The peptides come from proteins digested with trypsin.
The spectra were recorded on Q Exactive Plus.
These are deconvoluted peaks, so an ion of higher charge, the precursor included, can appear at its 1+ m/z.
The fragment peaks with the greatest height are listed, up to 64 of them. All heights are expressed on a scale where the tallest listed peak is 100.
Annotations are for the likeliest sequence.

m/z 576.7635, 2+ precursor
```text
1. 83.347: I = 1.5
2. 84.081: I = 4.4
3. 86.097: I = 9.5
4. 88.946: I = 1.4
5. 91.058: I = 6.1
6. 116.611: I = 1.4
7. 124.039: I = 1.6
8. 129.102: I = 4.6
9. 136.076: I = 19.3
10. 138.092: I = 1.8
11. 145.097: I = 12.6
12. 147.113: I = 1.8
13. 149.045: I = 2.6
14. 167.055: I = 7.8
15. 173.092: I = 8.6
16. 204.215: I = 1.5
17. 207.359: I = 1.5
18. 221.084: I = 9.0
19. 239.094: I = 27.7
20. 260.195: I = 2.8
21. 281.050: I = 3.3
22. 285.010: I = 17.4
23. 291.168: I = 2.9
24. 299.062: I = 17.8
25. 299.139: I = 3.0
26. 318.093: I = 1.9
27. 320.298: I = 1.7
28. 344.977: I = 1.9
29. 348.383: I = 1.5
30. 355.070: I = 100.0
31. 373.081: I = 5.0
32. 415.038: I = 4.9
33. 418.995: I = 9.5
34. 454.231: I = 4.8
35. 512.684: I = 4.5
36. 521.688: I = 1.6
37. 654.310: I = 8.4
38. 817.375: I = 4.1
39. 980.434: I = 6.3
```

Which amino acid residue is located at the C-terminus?
K, lysine.

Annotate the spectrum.
147.113 y1 +K; 291.168 y3 +GS; 454.231 y4 +Y; 654.310 y6 +AE; 817.375 y7 +Y; 980.434 y8 +Y; 173.092 b2 +TA; 129.102 y1-H2O; 145.097 a2; 84.081 immonium K-NH3; 136.076 immonium Y

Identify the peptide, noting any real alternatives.
- TAYYAEYGSK, 0.99

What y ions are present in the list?
y1, y3, y4, y6, y7 and y8.

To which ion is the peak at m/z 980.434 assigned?
Peak at m/z 980.434, assigned y8: the last 8 residues (YYAEYGSK), charge 1+.

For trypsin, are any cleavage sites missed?
No site was missed.

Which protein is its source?
Pectinesterase (Fjoh_4096, A5FCH1), residues 281 to 290.